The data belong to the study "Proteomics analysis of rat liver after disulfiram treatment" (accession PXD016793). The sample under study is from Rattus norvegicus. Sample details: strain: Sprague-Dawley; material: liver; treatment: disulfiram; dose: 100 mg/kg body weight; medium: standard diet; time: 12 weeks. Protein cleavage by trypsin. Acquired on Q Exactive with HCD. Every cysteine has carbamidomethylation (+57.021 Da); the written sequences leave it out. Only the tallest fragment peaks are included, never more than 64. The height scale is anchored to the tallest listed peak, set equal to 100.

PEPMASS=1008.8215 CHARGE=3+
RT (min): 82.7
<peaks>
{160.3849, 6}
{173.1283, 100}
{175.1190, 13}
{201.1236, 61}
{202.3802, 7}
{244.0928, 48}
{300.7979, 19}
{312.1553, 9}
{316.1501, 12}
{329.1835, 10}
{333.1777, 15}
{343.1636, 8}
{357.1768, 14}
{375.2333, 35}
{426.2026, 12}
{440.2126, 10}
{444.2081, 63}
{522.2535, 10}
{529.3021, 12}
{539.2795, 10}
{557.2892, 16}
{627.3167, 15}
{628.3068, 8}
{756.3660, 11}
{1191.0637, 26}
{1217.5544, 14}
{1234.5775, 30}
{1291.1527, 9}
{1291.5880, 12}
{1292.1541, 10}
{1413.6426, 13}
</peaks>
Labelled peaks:
173.1283,a2
175.1190,y1
201.1236,b2
244.0928,internal DQ
316.1501,b3
329.1835,internal QIS
357.1768,internal DQI
375.2333,y3
426.2026,b4-H2O
444.2081,b4
539.2795,b5-H2O
557.2892,b5
627.3167,y5
756.3660,y6
1191.0637,y20++
1217.5544,y10
1234.5775,y21++
Best match: TVDQISPEEGTRPHFITCTVEHDSIR (confidence 90%)
Precursor mass error: +0.7 ppm
Explained intensity: 77%
Cleavages seen: 10 of 25
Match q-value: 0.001
Taxon: Rattus norvegicus
Observed mass: 3023.443 Da
Residues the ladder does not order: T1-V2, P7-I16, T17-V20, H22-D23, S24-I25